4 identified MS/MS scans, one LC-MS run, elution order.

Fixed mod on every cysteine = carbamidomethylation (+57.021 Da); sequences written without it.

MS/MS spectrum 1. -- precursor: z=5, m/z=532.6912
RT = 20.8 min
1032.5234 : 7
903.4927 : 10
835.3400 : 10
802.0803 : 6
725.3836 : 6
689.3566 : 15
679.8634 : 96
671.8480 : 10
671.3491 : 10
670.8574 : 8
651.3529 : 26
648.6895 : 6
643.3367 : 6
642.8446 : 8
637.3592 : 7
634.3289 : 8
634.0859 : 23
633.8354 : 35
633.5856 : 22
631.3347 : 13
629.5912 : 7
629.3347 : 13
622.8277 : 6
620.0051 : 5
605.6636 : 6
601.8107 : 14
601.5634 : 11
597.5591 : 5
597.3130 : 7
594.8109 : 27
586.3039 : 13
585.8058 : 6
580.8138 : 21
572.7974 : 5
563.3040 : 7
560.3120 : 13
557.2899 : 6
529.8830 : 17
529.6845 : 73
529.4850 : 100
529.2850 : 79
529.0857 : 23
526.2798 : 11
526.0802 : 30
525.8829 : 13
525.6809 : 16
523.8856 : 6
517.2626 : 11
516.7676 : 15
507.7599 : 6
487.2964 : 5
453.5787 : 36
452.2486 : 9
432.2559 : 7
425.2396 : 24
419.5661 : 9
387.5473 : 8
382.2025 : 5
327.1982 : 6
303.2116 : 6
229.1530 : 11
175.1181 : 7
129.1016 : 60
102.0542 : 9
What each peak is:
ion	m/z
immonium E	102.0542
b2(2+)	129.1016
y1	175.1181
y2	303.2116
internal PTK	327.1982
y9(3+)	387.5473
y3	432.2559
y7(2+)	452.2486
y11(3+)	453.5787
y8-18(2+)	507.7599
y8(2+)	516.7676
parent-18(5+)	529.0857
parent-17(5+)	529.2850
parent-17(5+) isotope	529.4850
parent-17(5+) 2nd isotope	529.6845
parent-17(5+) 3rd isotope	529.8830
internal PTKET	557.2899
y4	560.3120
y9(2+)	580.8138
b10-18(2+)	585.8058
b10-17(2+)	586.3039
b10(2+)	594.8109
y15(3+)	605.6636
b16(3+)	620.0051
y10-17(2+)	622.8277
y10(2+)	631.3347
b11-17(2+)	642.8446
y16(3+)	648.6895
b11(2+)	651.3529
y11-18(2+)	670.8574
y5-18	671.3491
y11(2+)	679.8634
y5	689.3566
y7	903.4927
y8	1032.5234
Candidate peptides: {"KKTETQEKNTLPTKETIEQEKR": "high"}
Theoretical neutral mass: 2658.4188 Da
Error: +0.3 ppm
Bond coverage: 15 of 21
Protein match: Thymosin beta-10 (TMSB10, P63313)
Order not fixed by the main ion series: T3-Q6, K8-T10

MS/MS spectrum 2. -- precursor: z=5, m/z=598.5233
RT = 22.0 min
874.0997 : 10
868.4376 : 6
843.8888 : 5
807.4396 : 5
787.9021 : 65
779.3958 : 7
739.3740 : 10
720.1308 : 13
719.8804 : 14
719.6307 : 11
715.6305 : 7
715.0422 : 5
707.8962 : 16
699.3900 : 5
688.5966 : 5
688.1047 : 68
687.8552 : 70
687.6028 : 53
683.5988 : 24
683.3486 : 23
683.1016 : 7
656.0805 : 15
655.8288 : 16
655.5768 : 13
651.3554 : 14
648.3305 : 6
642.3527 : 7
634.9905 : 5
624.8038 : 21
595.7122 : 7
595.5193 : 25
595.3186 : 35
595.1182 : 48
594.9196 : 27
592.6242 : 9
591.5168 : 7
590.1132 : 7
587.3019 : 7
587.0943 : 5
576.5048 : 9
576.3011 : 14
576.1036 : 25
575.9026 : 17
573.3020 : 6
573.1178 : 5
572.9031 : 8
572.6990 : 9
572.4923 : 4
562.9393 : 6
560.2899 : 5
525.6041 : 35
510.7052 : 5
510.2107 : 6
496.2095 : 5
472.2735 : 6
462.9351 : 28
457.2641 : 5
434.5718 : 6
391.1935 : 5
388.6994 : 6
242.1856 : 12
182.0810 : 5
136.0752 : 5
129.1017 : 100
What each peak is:
ion	m/z
b2	242.1856
y6(2+)	388.6994
y3	391.1935
b11(3+)	434.5718
b12(3+)	472.2735
y13(3+)	525.6041
y9(2+)	560.2899
y24(5+)	575.9026
y24(5+) isotope	576.1036
y24(5+) 2nd isotope	576.3011
y24(5+) 3rd isotope	576.5048
parent-18(5+)	594.9196
parent-17(5+)	595.1182
parent-17(5+) isotope	595.3186
parent-17(5+) 2nd isotope	595.5193
y10(2+)	624.8038
y16(3+)	634.9905
b11-18(2+)	642.3527
y5	648.3305
b11(2+)	651.3554
b12-17(2+)	699.3900
b12(2+)	707.8962
y12(2+)	739.3740
y13-17(2+)	779.3958
y13(2+)	787.9021
Candidate peptides: {"LKKTETQEKNTLPTKETIEQEKRSE": "fairly high"}
Theoretical neutral mass: 2987.5775 Da
Error: +0.9 ppm
Bond coverage: 11 of 24
Protein match: Thymosin beta-10 (TMSB10, P63313)
Order not fixed by the main ion series: K3-K9, N10-T11, T14-K15, T17-E19, E21-K22, R23-E25

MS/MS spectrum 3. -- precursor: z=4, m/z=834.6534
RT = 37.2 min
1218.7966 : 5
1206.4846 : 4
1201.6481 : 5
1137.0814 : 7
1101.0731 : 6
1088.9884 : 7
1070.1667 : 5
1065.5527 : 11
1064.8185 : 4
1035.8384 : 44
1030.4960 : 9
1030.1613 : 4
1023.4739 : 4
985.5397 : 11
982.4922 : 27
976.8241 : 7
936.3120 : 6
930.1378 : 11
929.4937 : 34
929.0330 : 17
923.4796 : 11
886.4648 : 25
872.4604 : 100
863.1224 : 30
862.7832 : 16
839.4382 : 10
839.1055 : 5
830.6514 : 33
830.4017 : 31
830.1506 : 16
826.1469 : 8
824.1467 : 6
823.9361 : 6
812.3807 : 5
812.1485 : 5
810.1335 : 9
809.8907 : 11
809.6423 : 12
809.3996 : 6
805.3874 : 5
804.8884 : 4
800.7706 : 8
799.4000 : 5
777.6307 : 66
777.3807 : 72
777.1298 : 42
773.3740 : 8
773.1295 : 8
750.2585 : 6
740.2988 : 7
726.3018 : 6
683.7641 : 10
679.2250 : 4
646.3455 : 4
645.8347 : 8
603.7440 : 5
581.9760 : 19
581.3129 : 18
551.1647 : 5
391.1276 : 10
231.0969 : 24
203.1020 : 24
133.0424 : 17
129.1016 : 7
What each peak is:
ion	m/z
y1-18	129.1016
immonium C(cam)	133.0424
a2	203.1020
b2	231.0969
b3	391.1276
b4	551.1647
y11(2+)	581.3129
y16(3+)	581.9760
b11(2+)	603.7440
y12(2+)	645.8347
b5	679.2250
b12(2+)	683.7641
b13(2+)	740.2988
b6	750.2585
y28(4+)	777.1298
y28(4+) isotope	777.3807
y28(4+) 2nd isotope	777.6307
y22(3+)	800.7706
y15(2+)	823.9361
parent-18(4+)	830.1506
parent-17(4+)	830.4017
parent-17(4+) isotope	830.6514
y23(3+)	839.1055
y23(3+) isotope	839.4382
y24(3+)	862.7832
y24(3+) isotope	863.1224
y16(2+)	872.4604
y25(3+)	886.4648
b8	936.3120
y27(3+)	982.4922
y18(2+)	985.5397
b18(2+)	1023.4739
y28(3+)	1035.8384
y19(2+)	1065.5527
y20(2+)	1101.0731
b11	1206.4846
Candidate peptides: {"TECCQAADKAACLLPKLDELRDEGKASSAK": "high"}
Theoretical neutral mass: 3334.5956 Da
Error: -3.3 ppm
Bond coverage: 15 of 29
Protein match: Albumin (ALB, P02768)
Order not fixed by the main ion series: T1-E2, K9-A10, K16-D18, L20-K30

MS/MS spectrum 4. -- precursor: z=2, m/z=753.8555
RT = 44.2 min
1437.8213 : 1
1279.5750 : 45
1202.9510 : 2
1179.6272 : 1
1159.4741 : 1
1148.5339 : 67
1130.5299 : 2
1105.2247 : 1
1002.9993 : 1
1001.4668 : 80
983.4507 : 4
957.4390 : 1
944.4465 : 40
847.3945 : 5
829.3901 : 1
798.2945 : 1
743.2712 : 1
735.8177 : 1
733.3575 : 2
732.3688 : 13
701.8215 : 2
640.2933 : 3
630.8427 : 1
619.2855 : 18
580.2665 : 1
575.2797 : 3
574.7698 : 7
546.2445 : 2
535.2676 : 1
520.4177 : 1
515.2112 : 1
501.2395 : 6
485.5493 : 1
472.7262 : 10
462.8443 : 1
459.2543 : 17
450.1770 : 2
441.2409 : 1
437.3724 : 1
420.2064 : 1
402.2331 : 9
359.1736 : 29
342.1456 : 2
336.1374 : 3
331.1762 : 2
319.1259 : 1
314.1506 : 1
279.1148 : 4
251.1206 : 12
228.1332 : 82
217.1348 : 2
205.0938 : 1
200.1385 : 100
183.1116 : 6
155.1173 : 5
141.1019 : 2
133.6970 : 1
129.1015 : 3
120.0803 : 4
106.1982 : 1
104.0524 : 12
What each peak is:
ion	m/z
immonium M	104.0524
immonium F	120.0803
y1-18	129.1015
a2	200.1385
b2	228.1332
internal MF-28	251.1206
internal MF	279.1148
a3	331.1762
internal MFG	336.1374
b3-17	342.1456
b3	359.1736
y4	402.2331
y5-18	441.2409
y5	459.2543
y9(2+)	472.7262
y10(2+)	501.2395
y11(2+)	574.7698
y6	619.2855
y12(2+)	640.2933
y7	732.3688
y8-18	829.3901
y8	847.3945
y9	944.4465
y10-18	983.4507
y10	1001.4668
y11-18	1130.5299
y11	1148.5339
y12	1279.5750
Candidate peptides: {"NIMFGPDICGPGTK": "high"}
Theoretical neutral mass: 1505.7007 Da
Error: -2.8 ppm
Bond coverage: 9 of 13
Protein match: Calreticulin (CALR, P27797)
Order not fixed by the main ion series: N1-I2, P11-K14

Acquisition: The sample derives from Homo sapiens. Precursor fragmentation: HCD.